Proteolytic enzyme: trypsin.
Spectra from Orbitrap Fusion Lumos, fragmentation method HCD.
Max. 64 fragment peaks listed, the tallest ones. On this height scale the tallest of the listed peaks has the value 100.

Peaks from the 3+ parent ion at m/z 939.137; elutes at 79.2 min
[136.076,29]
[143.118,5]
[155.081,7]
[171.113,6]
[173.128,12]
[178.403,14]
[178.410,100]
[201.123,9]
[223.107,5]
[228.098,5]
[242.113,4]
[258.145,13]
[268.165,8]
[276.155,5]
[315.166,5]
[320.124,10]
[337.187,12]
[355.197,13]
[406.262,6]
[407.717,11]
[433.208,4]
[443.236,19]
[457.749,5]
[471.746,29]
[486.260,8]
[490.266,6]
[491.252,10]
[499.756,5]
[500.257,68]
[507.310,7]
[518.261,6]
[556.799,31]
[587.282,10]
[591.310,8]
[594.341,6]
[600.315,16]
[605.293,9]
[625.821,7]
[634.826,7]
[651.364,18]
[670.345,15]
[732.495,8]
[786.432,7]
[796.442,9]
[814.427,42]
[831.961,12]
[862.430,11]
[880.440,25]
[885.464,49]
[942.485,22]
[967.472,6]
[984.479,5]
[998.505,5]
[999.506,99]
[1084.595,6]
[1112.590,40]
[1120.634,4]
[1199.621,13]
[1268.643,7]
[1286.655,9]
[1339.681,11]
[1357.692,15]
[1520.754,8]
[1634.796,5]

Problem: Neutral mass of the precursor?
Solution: Neutral mass = 3 × (m/z − 1.00728) = 2814.389 Da.

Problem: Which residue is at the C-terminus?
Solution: S, serine.

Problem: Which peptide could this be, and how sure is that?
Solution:
* (+304.21)-TTSGYAGGLSSAYGGLTSPGLSYSLGS (prob. 0.99)

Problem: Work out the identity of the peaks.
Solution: 136.076 -> Y immonium; 143.118 -> internal GL-CO; 155.081 -> internal PG; 171.113 -> internal GL; 173.128 -> internal LS-CO; 201.123 -> internal LS; 242.113 -> internal SPG; 258.145 -> y3-H2O; 268.165 -> internal PGL; 276.155 -> y3; 315.166 -> internal GGLS; 355.197 -> internal SPGL; 406.262 -> b1; 507.310 -> b2; 518.261 -> internal PGLSY; 594.341 -> b3; 605.293 -> internal PGLSYS; 651.364 -> b4; 786.432 -> a5; 814.427 -> b5; 862.430 -> y9-H2O; 880.440 -> y9; 885.464 -> b6; 942.485 -> b7; 967.472 -> y10; 999.506 -> b8; 1084.595 -> a9; 1112.590 -> b9; 1199.621 -> b10; 1268.643 -> b11-H2O; 1286.655 -> b11; 1339.681 -> b12-H2O; 1357.692 -> b12; 1520.754 -> b13; 1634.796 -> b15

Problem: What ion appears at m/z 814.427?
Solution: The annotation at m/z 814.427 is b5, which stands for the first 5 residues (TTSGY), charge 1+.

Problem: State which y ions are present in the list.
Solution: y3, y9 and y10.

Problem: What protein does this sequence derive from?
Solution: Keratin, type II cytoskeletal 8 (KRT8, P05787), residues 415 to 441.